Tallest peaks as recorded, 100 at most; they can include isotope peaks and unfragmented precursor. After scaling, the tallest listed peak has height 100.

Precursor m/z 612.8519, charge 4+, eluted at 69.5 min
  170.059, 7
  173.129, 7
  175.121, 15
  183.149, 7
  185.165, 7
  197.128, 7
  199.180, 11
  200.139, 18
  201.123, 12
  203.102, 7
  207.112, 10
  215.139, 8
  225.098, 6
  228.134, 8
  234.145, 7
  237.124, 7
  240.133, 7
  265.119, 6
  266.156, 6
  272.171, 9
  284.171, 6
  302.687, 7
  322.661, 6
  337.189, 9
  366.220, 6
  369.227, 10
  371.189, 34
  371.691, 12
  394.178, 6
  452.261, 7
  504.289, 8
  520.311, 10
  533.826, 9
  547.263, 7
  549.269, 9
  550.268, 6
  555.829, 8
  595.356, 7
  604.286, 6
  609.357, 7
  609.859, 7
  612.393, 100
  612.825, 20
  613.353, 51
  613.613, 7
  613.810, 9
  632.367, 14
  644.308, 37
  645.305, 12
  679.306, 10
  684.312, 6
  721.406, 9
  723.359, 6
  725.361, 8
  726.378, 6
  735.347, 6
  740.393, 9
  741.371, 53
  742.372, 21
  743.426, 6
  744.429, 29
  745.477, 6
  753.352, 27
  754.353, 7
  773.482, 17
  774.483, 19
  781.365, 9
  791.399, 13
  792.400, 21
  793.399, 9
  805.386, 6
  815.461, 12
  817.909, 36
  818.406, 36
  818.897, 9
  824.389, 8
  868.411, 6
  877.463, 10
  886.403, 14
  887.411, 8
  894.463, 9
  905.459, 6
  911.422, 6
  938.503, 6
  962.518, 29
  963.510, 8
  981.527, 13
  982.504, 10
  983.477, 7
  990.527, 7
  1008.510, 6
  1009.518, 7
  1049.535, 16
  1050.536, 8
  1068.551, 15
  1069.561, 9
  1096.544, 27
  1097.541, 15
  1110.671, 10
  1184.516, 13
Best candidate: LQRPHVYLPIHLYGQLVHHK, 90%
PTMs: none; Formula: C116H178N34O25; Mass error: +3.4 ppm; Species: Homo sapiens; Precursor neutral mass: 2447.378 Da; Stretches of unproven order: L1-H5, Y7-L8, P9-I10, Y13-H18, H19-K20
Matched peaks: 284.171 is y2; 981.527 is y8; 721.406 is y12²⁺; 632.367 is b5; 366.220 is b6²⁺; 504.289 is b8²⁺; 609.357 is b10²⁺; 452.261 is b11³⁺; 877.463 is b7-NH3; 609.859 is b10²⁺+i

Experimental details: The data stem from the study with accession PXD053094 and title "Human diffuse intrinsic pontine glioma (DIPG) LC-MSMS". The biological source of the sample is Homo sapiens. Sample conditions: material: anti-Flag immunoprecipitate from whole-cell lysate; extract: Flag affinity pull-down, SDS-PAGE gel bands. The protease used was trypsin. MS/MS on Q Exactive HF, fragmentation by HCD.